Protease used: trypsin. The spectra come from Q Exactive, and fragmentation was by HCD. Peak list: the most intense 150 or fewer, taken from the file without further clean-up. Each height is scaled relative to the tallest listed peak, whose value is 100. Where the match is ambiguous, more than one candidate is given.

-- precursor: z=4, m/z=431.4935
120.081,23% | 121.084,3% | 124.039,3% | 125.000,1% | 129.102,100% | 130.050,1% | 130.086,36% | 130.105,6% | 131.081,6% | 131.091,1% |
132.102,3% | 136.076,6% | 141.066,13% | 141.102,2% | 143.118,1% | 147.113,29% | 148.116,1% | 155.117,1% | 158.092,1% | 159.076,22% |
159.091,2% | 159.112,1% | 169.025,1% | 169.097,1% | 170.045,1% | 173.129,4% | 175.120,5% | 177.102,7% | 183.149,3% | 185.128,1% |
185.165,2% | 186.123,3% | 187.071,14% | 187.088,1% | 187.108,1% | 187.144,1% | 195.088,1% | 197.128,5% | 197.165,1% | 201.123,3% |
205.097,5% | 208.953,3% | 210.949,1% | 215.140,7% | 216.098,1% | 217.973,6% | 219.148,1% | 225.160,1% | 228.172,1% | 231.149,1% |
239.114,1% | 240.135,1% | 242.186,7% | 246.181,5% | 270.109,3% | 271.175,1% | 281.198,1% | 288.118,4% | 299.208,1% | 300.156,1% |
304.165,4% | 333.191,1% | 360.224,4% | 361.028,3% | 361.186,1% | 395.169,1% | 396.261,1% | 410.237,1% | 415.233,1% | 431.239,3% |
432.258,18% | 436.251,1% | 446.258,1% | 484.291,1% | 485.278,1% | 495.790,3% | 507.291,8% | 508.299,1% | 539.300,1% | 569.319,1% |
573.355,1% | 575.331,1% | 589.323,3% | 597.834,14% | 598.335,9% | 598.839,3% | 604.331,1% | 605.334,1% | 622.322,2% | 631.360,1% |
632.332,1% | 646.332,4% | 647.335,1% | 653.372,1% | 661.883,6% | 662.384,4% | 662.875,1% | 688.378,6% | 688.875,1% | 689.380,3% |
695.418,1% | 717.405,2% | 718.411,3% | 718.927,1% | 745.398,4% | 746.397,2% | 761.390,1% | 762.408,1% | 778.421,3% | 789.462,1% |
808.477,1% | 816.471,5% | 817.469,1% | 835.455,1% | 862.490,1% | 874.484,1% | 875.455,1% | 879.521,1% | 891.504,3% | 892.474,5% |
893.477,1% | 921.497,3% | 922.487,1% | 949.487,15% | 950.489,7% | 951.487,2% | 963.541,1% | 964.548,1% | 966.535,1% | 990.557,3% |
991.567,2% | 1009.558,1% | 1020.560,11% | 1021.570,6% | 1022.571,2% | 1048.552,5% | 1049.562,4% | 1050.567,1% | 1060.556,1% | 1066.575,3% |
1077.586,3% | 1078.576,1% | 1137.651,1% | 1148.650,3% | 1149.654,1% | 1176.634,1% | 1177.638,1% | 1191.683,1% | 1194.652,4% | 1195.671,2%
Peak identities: y1 +K at 147.113; y2 +V at 246.181; y4 +GG at 360.224; y5 +F at 507.291; y6 +D at 622.322; y7 +R at 778.421; y8 +I at 891.504; y8(2+) at 446.258; y9(2+) +V at 495.790; y10 +F at 1137.651; y10(2+) at 569.319; y11 +G at 1194.652; y11(2+) at 597.834; y12(2+) +K at 661.883; b2 +TG at 159.076; b3 +E at 288.118; y1-18 at 129.102; y1-17 at 130.086; y2-18 at 228.172; y7-17 at 761.390; y8-17 at 874.484; y11-17 at 1177.638; y11-17(2+) at 589.323; y12-17(2+) at 653.372; b2-18 at 141.066; b3-18 at 270.109; a2 at 131.081; int(LKG) at 299.208; int(GEL) at 300.156; int(GFV) at 304.165; int(KGF) at 333.191; int(FGGV) at 361.186; int(KGFV) at 432.258; int(VIRD) at 484.291; imm F at 120.081; imm F isotope at 121.084; y1-18 isotope at 130.105; y1-17 isotope at 131.091; y1 isotope at 148.116; y5 isotope at 508.299; y11(2+) isotope at 598.335; y11(2+) 2nd isotope at 598.839; y12(2+) isotope at 662.384
Top candidate: TGELKGFVIRDFGGVK
Confidence in the match: 99%
Not ruled out: none close
Chemical formula: C79H127N21O22
Theoretical neutral mass: 1721.9465 Da
Bond coverage: 13 of 15
Neutral mass: 1721.945 Da